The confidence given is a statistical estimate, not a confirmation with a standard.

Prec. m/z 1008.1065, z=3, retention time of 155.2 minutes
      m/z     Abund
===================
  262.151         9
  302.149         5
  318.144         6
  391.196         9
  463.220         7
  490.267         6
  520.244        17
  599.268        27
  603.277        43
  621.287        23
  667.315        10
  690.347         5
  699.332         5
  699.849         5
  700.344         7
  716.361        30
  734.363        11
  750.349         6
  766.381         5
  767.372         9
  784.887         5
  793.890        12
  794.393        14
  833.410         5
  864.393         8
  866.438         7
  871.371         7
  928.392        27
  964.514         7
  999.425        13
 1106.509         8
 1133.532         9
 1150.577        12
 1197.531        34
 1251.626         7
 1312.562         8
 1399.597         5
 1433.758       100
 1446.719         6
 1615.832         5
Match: FTAAVNYVADAGEAENSDPTAGGM[Oxidation]FGSNSR
Probability: 0.90
PTMs: oxidation on M24; Chemical formula: C126H188N36O49S; Backbone bonds with an ion: 14 of 29; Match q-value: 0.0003; Measured neutral mass: 3021.298 Da; Order not fixed by the main ion series: F1-A4, N6-Y7, A9-N16, P19-T20, G23-M24, S27-N28, S29-R30
Peak labels: 262.151 y2+, 302.149 b3-H2O+, 391.196 b4+, 463.220 y4+, 490.267 b5+, 520.244 y5+, 599.268 y12++, 667.315 y6+, 750.349 b7-NH3+, 767.372 b7+, 864.393 y9-CH4SO+, 866.438 b8+, 871.371 y8+, 928.392 y9+, 999.425 y10+, 1106.509 b11-NH3+, 1133.532 y12-CH4SO+, 1197.531 y12+, 1312.562 y13+, 1399.597 y14+

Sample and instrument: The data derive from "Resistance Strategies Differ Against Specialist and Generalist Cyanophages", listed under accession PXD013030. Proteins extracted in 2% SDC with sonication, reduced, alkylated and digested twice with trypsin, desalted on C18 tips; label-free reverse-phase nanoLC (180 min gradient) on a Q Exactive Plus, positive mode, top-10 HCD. Sample conditions: organism: Synechococcus; treatment: cyanophage infection. Protease for the digest: trypsin. Fragmentation: HCD.